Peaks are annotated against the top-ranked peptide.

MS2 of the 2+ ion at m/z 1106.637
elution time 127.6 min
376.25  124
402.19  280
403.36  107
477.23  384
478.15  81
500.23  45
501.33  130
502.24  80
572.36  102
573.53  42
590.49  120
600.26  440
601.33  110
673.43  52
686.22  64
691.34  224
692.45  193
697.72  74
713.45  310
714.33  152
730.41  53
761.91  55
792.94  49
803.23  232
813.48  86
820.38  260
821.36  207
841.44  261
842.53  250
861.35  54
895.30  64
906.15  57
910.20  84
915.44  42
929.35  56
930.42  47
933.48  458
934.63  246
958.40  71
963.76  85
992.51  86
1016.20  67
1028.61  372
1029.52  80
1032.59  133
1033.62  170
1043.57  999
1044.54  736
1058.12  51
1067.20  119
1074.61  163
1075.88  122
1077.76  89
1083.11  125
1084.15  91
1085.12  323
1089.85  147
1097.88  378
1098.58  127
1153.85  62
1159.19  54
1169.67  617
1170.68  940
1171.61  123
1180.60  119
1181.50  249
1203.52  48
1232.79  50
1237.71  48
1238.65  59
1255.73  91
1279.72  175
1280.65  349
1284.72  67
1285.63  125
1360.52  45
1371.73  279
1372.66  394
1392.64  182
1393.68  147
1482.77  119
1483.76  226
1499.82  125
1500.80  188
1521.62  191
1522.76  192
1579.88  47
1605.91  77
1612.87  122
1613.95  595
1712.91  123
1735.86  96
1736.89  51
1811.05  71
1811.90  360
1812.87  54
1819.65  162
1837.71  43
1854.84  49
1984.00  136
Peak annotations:
376.25  y1
477.23  y2
590.49  y3
691.34  y4
820.38  y5
933.48  y6
1032.59  y7
1169.67  y8
1284.72  y9
1371.73  y10
1499.82  y11
1612.87  y12
1811.05  y14
906.15  y14 2+
963.76  y15 2+
402.19  b2
501.33  b3
600.26  b4
713.45  b5
841.44  b6
1043.57  b8
1180.60  b9
1279.72  b10
1392.64  b11
1521.62  b12
1735.86  b14
673.43  y4-H2O
915.44  y6-H2O
1482.77  y11-NH3
1605.91  b13-NH3
813.48  a6
572.36  a4 or y3-H2O
1097.88  p-H2O 2+
403.36  b2 isotope
478.15  y2 isotope
601.33  b4 isotope
714.33  b5 isotope
934.63  y6 isotope
1044.54  b8 isotope
1393.68  b11 isotope
1522.76  b12 isotope
1736.89  b14 isotope
Ranking:
  [+229.1629]-GDVVLQSDHVIETLTK[+229.1629] (99%)
Modified residues: a TMT 6/10/11-plex tag on the N-terminus and a TMT 6/10/11-plex tag on K16
Chemical formula: C92[13C]8H168N22[15N]2O31
Calculated monoisotopic mass: 2211.2516 Da
Organism: Homo sapiens
Precursor neutral mass: 2211.259 Da
Stretches of unproven order: none

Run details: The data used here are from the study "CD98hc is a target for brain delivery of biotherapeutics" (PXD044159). The sample was sourced from Homo sapiens. Proteins were proteolysed with trypsin. Note that the data were acquired on Orbitrap Fusion with CID fragmentation. Fragment masses are of low resolution, good to about 0.5 m/z.